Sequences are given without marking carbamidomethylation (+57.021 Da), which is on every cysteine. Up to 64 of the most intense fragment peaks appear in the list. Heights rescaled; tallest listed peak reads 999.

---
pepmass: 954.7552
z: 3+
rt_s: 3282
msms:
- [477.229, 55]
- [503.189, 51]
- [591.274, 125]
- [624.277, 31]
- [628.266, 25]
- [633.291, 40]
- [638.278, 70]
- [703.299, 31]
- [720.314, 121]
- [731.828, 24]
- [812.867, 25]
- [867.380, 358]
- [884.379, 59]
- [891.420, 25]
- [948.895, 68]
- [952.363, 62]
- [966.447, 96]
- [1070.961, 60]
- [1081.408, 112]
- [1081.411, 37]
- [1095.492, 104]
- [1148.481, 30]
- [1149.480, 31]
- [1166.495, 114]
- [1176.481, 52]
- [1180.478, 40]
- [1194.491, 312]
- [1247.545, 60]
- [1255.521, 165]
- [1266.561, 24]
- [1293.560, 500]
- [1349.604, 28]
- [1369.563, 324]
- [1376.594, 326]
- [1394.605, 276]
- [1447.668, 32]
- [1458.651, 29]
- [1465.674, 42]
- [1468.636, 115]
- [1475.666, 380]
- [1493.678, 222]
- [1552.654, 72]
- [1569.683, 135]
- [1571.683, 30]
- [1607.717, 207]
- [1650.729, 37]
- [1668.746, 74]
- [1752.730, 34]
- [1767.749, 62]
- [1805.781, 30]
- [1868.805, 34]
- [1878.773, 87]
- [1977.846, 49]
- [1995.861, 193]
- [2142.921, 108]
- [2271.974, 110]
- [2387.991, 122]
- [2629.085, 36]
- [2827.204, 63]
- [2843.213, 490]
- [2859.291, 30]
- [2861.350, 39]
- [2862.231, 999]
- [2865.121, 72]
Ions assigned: 477.229: y4+, 503.189: internal VNCE, 591.274: y5+, 628.266: y10++, 638.278: b13-H2O++, 720.314: y6+, 867.380: y7+, 884.379: b17++, 891.420: y15++, 948.895: b18++, 952.363: b10+, 966.447: y8+, 1081.411: b11+, 1095.492: y9+, 1166.495: a12+, 1176.481: b12-H2O+, 1194.491: b12+, 1247.545: y22++, 1255.521: y10+, 1293.560: b13+, 1369.563: y11+, 1376.594: b14-H2O+, 1394.605: b14+, 1465.674: a15+, 1468.636: y12+, 1475.666: b15-H2O+, 1493.678: b15+, 1552.654: y13-NH3+, 1569.683: y13+, 1607.717: b16+, 1650.729: y14-H2O+, 1668.746: y14+, 1767.749: b17+, 1878.773: b18-H2O+, 1977.846: b19-H2O+, 1995.861: b19+, 2142.921: b20+, 2271.974: b21+, 2629.085: b24+, 2862.231: prec+
Assignment: GSHSHGM(ox)GGQEIVTVNCEVFENENSK
Assignment confidence: secure
Alternatives: -
Chemical formula: C116H180N36O45S2 | Precursor error: +3.2 ppm | Share of listed intensity explained: 81% | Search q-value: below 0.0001 | Source protein: Fetuin B (fetub, A0A1S3KK24) | Location: 236-261 | Neutral mass: 2861.244 Da

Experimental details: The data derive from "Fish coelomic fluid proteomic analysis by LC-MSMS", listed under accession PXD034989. Digestion of the proteins employed trypsin. The data come from timsTOF Pro.